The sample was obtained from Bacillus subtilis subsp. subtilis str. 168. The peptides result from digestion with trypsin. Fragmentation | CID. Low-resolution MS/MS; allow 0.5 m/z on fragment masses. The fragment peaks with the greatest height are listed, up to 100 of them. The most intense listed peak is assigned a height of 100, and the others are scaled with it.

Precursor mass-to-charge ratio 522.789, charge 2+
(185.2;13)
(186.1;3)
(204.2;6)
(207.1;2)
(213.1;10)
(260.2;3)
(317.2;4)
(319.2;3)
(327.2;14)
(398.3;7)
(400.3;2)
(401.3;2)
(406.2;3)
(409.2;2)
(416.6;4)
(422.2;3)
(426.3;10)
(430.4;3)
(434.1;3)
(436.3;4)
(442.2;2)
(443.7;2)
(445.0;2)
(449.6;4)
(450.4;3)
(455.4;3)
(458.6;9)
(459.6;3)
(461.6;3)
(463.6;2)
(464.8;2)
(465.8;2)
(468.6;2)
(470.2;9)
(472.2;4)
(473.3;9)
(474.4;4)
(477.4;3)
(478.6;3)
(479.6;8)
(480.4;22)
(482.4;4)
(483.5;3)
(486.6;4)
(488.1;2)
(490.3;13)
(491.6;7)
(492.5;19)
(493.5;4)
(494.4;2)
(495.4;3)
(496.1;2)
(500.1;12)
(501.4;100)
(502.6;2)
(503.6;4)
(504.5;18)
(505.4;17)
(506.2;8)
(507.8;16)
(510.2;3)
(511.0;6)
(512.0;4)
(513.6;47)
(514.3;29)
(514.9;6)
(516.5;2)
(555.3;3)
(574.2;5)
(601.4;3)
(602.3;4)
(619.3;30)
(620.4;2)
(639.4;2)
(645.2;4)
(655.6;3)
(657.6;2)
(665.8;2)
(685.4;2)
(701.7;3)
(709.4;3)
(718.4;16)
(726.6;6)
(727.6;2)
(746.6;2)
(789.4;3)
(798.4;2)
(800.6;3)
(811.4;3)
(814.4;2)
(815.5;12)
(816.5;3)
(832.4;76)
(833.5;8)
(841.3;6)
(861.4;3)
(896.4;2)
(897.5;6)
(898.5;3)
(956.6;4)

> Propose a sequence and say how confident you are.
VINVEK[+43.0058]DGK
Est. probability: 90%

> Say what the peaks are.
a2 = 185.2 | y2 = 204.2 | b2 = 213.1 | y3 = 319.2 | b3 = 327.2 | b4-17 = 409.2 | b4 = 426.3 | y4-17 or y8^2 = 473.3 | y4 = 490.3 | p-18^2 = 513.6 | b5 = 555.3 | y5-18 = 601.4 | y5-17 = 602.3 | y5 = 619.3 | y5+i = 620.4 | b6-17 = 709.4 | y6 = 718.4 | y7-18 = 814.4 | y7-17 = 815.5 | y7-17+i = 816.5 | y7 = 832.4 | y7+i = 833.5

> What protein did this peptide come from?
Uncharacterized protein YabR (yabR, P37560), residues 60 to 68.